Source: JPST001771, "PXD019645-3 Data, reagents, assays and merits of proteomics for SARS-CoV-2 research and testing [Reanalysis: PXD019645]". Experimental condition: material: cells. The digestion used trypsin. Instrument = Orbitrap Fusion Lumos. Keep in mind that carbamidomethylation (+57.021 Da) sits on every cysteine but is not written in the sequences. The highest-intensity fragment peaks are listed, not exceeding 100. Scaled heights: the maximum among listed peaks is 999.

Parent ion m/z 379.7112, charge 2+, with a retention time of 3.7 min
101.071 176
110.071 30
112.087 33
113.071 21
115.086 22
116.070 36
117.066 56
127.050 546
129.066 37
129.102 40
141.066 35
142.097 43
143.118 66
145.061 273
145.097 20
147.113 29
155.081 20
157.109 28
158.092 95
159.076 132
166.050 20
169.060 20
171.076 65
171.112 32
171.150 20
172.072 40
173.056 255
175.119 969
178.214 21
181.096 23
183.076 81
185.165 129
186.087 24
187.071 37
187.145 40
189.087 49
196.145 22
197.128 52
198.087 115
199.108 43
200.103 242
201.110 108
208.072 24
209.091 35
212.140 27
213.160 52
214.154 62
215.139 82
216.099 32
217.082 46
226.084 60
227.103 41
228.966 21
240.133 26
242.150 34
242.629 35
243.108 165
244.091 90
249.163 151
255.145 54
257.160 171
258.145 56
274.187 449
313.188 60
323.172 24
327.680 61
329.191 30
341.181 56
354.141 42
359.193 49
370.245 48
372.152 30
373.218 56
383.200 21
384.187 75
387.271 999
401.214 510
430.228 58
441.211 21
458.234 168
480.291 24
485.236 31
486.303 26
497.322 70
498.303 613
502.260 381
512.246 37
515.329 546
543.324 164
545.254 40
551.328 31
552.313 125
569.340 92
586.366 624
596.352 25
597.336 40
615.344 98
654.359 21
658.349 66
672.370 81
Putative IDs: {"GDAQIVR": "98%"}
Molecular formula: C31H55N11O11; Error: -0.5 ppm; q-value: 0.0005; Neutral mass: 757.408 Da; Residues the ladder does not order: G1-D2
Identified fragments:
ion	m/z
Q immonium	101.071
R-NH3 immonium	112.087
a2	145.061
y1-H2O	157.109
y1-NH3	158.092
internal DA-CO	159.076
b2	173.056
y1	175.119
internal IV-CO	185.165
internal DA	187.071
internal AQ	200.103
internal IV	213.160
internal QI-CO	214.154
a3	216.099
b3-H2O	226.084
internal QI	242.150
b3	244.091
y2-NH3	257.160
y2	274.187
internal AQI	313.188
b4-H2O	354.141
y3-NH3	370.245
b4	372.152
y3	387.271
b5	485.236
y4-H2O	497.322
y4-NH3	498.303
y4	515.329
y5-NH3	569.340
y5	586.366